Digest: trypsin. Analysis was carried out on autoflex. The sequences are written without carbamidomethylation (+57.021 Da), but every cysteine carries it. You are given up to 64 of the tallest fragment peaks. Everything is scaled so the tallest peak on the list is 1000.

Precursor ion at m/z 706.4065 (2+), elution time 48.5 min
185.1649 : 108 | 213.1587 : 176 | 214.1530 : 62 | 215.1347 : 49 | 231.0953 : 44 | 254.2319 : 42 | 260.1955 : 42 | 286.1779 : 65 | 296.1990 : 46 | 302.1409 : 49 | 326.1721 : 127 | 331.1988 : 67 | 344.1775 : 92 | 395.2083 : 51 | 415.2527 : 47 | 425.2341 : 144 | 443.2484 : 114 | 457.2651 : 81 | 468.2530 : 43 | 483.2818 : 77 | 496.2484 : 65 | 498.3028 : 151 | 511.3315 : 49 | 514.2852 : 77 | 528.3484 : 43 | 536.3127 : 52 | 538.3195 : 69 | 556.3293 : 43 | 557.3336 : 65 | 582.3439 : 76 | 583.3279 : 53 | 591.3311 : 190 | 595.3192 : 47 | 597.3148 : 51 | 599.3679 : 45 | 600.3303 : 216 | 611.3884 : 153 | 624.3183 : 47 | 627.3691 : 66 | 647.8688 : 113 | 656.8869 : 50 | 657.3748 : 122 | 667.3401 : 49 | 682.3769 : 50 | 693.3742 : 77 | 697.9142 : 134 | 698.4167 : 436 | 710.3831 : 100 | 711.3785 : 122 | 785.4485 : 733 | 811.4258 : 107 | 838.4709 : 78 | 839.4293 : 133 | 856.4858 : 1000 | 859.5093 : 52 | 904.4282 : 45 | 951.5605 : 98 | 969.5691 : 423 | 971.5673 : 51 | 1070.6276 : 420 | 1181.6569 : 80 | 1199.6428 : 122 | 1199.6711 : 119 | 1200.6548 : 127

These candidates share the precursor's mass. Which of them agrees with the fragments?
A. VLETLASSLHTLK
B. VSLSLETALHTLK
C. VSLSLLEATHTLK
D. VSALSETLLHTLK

Answer: A
Matched b and y ions per candidate: 12 for A, 4 for B, 3 for C and 4 for D.

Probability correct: 0.99
Annotation: 185.1649: a2 | 213.1587: b2 | 231.0953: internal ET | 260.1955: y2 | 326.1721: internal LET-H2O | 344.1775: internal LET | 415.2527: a4 | 425.2341: b4-H2O | 443.2484: b4 | 457.2651: internal LETL | 498.3028: y4 | 538.3195: b5-H2O | 556.3293: b5 | 591.3311: y11-H2O++ | 600.3303: y11++ | 611.3884: y5 | 627.3691: b6 | 647.8688: y12-H2O++ | 698.4167: y6 | 785.4485: y7 | 838.4709: y8-H2O | 856.4858: y8 | 951.5605: y9-H2O | 969.5691: y9 | 1181.6569: y11-H2O